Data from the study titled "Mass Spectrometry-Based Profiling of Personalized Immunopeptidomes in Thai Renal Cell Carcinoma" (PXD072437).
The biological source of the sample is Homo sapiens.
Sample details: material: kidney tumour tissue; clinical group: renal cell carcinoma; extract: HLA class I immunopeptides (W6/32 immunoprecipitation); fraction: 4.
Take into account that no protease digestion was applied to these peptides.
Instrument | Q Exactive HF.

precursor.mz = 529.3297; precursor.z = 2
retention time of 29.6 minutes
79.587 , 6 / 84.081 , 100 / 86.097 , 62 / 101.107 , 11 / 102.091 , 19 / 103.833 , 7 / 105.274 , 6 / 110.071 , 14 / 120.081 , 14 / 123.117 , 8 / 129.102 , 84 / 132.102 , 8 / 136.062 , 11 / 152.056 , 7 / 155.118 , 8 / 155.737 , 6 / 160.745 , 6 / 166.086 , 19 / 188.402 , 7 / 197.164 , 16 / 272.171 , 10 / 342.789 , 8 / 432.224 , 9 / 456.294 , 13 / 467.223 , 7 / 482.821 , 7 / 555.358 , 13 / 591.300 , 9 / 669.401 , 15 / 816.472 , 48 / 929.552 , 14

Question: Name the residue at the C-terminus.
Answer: Arginine, R.

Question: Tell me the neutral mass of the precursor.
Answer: 1056.645 Da = 2 × (m/z − 1.00728).

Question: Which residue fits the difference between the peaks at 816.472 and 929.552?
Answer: The gap comes to 113.080. The residue that fits is leucine or isoleucine (L/I), residue mass 113.084.

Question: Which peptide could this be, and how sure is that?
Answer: KIFNVAIPR (very strong)

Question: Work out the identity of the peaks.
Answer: y2+ at 272.17; y4+ at 456.29; y5+ at 555.36; y6+ at 669.40; y7+ at 816.47; y8+ at 929.55; a1+ at 101.11; internal FNVA at 432.22; imm K-NH3 at 84.08; imm L/I at 86.10; imm F at 120.08

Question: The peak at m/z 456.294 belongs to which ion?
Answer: That's y4+ at m/z 456.294, in other words the last 4 residues (AIPR), charge 1+.